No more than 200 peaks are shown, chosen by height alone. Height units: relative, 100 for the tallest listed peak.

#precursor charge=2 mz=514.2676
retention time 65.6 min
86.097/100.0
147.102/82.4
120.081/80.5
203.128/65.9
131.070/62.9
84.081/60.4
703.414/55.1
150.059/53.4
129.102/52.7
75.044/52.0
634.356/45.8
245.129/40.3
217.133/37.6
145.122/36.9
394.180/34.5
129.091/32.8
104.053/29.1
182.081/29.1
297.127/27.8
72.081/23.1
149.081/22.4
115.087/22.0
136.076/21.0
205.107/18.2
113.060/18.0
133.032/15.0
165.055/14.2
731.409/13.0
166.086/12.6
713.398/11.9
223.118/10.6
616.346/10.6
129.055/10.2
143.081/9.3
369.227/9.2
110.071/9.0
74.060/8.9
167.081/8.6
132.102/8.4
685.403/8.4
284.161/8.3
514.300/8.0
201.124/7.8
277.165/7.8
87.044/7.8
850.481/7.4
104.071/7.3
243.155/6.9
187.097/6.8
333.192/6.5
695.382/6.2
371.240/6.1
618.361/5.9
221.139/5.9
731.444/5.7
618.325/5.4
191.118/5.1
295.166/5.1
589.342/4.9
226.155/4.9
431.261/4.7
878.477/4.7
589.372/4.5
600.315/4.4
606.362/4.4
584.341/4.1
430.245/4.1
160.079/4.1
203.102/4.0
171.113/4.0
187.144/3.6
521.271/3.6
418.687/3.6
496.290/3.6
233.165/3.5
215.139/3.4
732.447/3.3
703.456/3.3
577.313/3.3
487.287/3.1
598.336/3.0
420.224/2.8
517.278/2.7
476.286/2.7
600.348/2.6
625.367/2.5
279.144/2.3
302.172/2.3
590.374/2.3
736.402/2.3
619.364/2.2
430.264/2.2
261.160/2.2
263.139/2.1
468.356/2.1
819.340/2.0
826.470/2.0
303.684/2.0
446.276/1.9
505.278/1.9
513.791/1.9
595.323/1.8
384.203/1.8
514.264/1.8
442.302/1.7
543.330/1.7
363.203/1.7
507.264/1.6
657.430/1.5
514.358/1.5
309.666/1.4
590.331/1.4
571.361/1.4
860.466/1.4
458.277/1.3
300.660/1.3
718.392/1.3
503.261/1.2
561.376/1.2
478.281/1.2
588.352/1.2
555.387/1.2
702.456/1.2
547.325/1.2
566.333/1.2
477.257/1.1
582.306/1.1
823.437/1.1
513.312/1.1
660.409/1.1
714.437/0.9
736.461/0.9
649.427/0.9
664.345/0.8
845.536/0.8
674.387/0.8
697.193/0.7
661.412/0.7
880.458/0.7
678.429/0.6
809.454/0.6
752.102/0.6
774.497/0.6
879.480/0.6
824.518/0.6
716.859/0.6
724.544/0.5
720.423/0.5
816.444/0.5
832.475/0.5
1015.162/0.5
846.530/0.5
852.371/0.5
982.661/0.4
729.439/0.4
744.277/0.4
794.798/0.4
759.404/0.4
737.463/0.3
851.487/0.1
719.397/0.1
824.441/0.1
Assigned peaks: [(150.059, "y1 +M"), (297.127, "y2 +F"), (394.180, "y3 +P"), (507.264, "y4 +L"), (823.437, "y7 +KST"), (880.458, "y8 +G"), (333.192, "b3 +FGK"), (420.224, "b4 +S"), (521.271, "b5 +T"), (634.356, "b6 +L"), (731.409, "b7 +P"), (878.477, "b8 +F"), (503.261, "b5-H2O"), (616.346, "b6-H2O"), (713.398, "b7-H2O"), (860.466, "b8-H2O"), (606.362, "a6"), (703.414, "a7"), (850.481, "a8"), (514.264, "precursor++"), (284.161, "int(STL-H2O)"), (302.172, "int(STL)"), (430.264, "int(KSTL)"), (74.060, "Imm-T"), (84.081, "Imm-K-NH3"), (86.097, "Imm-L/I"), (104.053, "Imm-M"), (120.081, "Imm-F"), (824.441, "y7 13C"), (851.487, "a8 13C"), (879.480, "b8 13C")]
Leading candidate: FGKSTLPFM
Chance of being right: 99%
Runners-up: none
Mods: none | Monoisotopic mass: 1026.5208 Da | Bonds covered: 8 of 8 | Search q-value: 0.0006 | Source protein: Pancreatic progenitor cell differentiation and proliferation factor (PPDPF, Q9H3Y8) | Species: Homo sapiens
Further peaks fit a co-eluting peptide: AAFSKLIIY/2 at m/z 513.30, with b2 143.081, y1 182.081, y2 295.166, b5 505.278, b6 618.361, y5 649.427, b7 731.444, y6 736.461

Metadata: The study covers Homo sapiens and Human immunodeficiency virus 1. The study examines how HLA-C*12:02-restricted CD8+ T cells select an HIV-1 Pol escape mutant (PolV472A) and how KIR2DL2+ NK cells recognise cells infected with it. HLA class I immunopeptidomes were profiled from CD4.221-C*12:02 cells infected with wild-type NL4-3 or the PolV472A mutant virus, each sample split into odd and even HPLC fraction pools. Sample details: strain: CD4.221-C*12:02; material: B lymphoblastoid cells; treatment: HIV-1 NL4-3 PolV472A infection; genotype: virus Pol V472A mutant; time: 3 days post infection; extract: HLA class I peptides (W6/32 immunoprecipitation); fraction: even fraction pool. No protease step here; the peptides were measured undigested. The instrument used was Q Exactive HF.